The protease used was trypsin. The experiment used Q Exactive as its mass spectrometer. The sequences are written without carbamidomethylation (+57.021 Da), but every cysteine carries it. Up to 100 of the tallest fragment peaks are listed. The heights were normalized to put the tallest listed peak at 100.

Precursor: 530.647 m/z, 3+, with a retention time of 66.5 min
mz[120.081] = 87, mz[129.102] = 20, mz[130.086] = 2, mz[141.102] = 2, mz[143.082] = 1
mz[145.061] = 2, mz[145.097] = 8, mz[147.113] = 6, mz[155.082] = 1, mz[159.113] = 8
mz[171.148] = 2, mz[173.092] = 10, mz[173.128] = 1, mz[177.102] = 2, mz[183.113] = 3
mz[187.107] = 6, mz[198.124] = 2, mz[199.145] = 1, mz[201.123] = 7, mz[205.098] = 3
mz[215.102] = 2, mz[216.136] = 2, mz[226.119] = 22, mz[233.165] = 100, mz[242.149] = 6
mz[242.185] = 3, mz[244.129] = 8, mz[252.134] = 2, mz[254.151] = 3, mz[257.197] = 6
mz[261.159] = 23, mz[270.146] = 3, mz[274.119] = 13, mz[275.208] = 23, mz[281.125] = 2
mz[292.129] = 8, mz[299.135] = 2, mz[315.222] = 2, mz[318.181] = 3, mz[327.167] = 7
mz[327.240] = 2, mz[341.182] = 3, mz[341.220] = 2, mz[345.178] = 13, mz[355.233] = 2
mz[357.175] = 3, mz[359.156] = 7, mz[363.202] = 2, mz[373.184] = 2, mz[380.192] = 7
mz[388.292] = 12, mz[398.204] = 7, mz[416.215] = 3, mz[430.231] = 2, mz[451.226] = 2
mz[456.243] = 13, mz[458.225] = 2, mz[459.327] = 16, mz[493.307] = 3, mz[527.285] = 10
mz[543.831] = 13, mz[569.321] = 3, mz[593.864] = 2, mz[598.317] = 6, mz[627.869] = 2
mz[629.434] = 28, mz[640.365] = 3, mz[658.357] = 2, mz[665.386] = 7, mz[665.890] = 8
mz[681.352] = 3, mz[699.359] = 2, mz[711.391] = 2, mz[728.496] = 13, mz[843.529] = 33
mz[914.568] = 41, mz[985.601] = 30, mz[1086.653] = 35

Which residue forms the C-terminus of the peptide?
Lysine, symbol K.

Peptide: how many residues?
Peptide length = 16 residues.

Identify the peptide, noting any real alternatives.
1) LFGSVTAADVVAAIKK (firm, 99%)

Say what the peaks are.
120.081: immonium F
129.102: y1-18
130.086: y1-17
143.082: int AA
145.061: int GS
145.097: int TA-28
147.113: y1
155.082: int TA-18
159.113: int SV-28
171.148: int VV-28
173.092: int TA
173.128: int VT-28
177.102: int FG-28
183.113: int VT-18
187.107: int SV
199.145: int VV
201.123: int VT
205.098: int FG
215.102: int DV
226.119: int GSV-18
233.165: a2
242.149: int VAA
242.185: int IK
244.129: int GSV
257.197: y2-18
261.159: b2
274.119: int FGS-18
275.208: y2
292.129: int FGS
315.222: y6^2
318.181: b3
341.220: int VVAA
345.178: int GSVT
355.233: int VAAI
357.175: int AADV
359.156: int TAAD
388.292: y3
459.327: y4
493.307: y10^2
543.831: y11^2
627.869: y13-18^2
629.434: y6
658.357: b7-18
665.386: y14^2
665.890: y14^2 13C
728.496: y7
843.529: y8
914.568: y9
985.601: y10
1086.653: y11